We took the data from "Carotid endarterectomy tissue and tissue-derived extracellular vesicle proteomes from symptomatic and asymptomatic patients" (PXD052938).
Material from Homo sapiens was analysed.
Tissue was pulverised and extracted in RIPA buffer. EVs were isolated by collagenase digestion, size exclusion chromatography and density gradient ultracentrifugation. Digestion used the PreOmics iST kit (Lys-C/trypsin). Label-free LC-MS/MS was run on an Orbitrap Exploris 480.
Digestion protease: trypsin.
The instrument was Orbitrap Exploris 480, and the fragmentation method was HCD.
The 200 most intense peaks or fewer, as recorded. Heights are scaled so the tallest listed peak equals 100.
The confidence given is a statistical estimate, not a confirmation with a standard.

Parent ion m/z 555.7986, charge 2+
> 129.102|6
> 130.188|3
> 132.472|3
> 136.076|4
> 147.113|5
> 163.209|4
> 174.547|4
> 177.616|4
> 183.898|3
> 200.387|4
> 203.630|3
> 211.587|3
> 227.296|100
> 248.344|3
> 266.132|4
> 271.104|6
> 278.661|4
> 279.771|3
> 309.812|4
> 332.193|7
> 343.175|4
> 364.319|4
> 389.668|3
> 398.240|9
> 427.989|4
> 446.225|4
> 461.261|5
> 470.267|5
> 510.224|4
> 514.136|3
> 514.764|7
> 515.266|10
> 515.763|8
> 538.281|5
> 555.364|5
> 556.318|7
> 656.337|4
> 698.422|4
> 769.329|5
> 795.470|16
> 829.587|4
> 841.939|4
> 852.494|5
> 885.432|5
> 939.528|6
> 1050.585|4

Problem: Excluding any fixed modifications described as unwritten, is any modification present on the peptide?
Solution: Negative.

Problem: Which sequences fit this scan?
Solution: {"GNSGPPGIVGQK": "99%"}

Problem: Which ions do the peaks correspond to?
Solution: y1-H2O = 129.102 | y1 = 147.113 | y3 = 332.193 | y8++ = 398.240 | y10-H2O++ = 461.261 | y10++ = 470.267 | b6 = 510.224 | y7 = 698.422 | y8 = 795.470 | y9 = 852.494 | y10 = 939.528

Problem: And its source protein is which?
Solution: Collagen alpha-3(VI) chain (COL6A3, P12111), residues 2344 to 2355.